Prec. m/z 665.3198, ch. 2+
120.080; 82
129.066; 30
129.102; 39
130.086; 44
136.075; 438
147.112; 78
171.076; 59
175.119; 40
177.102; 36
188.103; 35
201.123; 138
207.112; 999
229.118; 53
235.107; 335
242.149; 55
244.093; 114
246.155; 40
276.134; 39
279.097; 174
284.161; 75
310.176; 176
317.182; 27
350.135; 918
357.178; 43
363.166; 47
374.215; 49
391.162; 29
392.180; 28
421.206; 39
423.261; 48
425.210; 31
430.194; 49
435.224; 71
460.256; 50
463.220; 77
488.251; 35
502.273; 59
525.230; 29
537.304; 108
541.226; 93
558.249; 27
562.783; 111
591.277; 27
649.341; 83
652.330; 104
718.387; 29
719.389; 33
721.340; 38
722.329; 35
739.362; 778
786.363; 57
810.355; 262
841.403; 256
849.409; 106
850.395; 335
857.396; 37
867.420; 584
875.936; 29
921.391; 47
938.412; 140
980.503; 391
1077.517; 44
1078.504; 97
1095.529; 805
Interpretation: AYDLQSDNLYK
Confidence: tentative, 50%
Lower-ranked matches: AYDLQSDNIYK [tentative, 50%]
Precursor neutral mass: 1328.625 Da
Interpreted peaks (first sequence): 129.10 is y1-18, 130.09 is y1-17, 136.08 is imm Y, 147.11 is y1, 201.12 is DL-28 internal, 207.11 is a2, 229.12 is DL internal, 235.11 is b2, 242.15 is LQ internal, 279.10 is YD internal, 310.18 is y2, 350.14 is b3, 357.18 is DLQ internal, 392.18 is YDL internal, 423.26 is y3, 425.21 is y7-18(2+), 430.19 is SDNL internal, 435.22 is a4, 463.22 is b4, 537.30 is y4, 591.28 is b5, 652.33 is y5, 722.33 is y6-17, 739.36 is y6, 849.41 is y7-18, 850.40 is y7-17, 867.42 is y7, 980.50 is y8, 1077.52 is y9-18, 1078.50 is y9-17, 1095.53 is y9

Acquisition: Material from Sus scrofa was analysed. Recorded for this sample: material: vocal fold; treatment: decellularized. Enzyme used for proteolysis: trypsin. Analysis was carried out on Orbitrap Fusion.